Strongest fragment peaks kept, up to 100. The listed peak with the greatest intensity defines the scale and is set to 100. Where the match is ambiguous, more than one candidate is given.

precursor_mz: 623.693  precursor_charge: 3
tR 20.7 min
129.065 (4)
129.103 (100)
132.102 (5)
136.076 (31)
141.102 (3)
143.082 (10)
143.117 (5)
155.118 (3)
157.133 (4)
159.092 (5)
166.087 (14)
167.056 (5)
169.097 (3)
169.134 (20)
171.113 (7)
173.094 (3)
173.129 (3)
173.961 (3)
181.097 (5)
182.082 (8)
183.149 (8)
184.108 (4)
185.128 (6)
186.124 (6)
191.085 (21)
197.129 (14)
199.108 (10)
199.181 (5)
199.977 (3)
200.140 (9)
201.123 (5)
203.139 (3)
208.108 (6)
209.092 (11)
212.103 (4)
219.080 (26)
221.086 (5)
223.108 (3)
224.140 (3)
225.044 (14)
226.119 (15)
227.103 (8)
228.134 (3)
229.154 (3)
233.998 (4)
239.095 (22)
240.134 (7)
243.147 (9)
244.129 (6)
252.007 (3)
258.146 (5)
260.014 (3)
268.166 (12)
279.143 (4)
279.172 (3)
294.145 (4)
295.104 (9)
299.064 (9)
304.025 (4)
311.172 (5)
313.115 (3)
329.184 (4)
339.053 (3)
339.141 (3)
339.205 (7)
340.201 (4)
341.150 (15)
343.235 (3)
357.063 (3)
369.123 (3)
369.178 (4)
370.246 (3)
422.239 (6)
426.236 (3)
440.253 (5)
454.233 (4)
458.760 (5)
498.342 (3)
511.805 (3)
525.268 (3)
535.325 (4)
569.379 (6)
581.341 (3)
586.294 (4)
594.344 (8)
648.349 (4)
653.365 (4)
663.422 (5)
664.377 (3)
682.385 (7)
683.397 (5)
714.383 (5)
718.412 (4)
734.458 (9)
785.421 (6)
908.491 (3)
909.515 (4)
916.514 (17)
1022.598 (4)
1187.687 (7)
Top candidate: KNPVAATPENIAKGKALF
ID confidence: very strong, 99%
Mods: none; Monoisotopic mass: 1868.0520 Da; Explained intensity: 15%; Backbone bonds with an ion: 10 of 17; Source protein: Putative Monoheme cytochrome c (NITMOv2_3685, A0A0K2GHH6); Taxon: Nitrospira moscoviensis; Precursor neutral mass: 1868.057 Da; Cleavage: one end was not made by the enzyme; Order not shown by the fragments: K1-N2, V4-A6, P8-E9, N10-I11, G14-A16
Ion assignments: y1 166.087; b2-NH3 226.119; b2 243.147; y5++ 268.166; y2 279.172; b3 340.201; b4-NH3 422.239; y5 535.325; b6 581.341; y11++ 594.344; y6 663.422; b7-H2O 664.377; b7 682.385; y7 734.458; b9 908.491; y11 1187.687

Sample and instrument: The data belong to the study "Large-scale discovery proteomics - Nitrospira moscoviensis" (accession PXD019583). organism=Nitrospira moscoviensis. Sample details: strain: M-1; genome: NZ_CP011801.1; material: cells; medium: NOB mineral salts medium with nitrite; setting: membrane bioreactor, steady state; extract: membrane protein fraction (DDM solubilised). For digestion, chymotrypsin was used. The measurements were made on Q Exactive.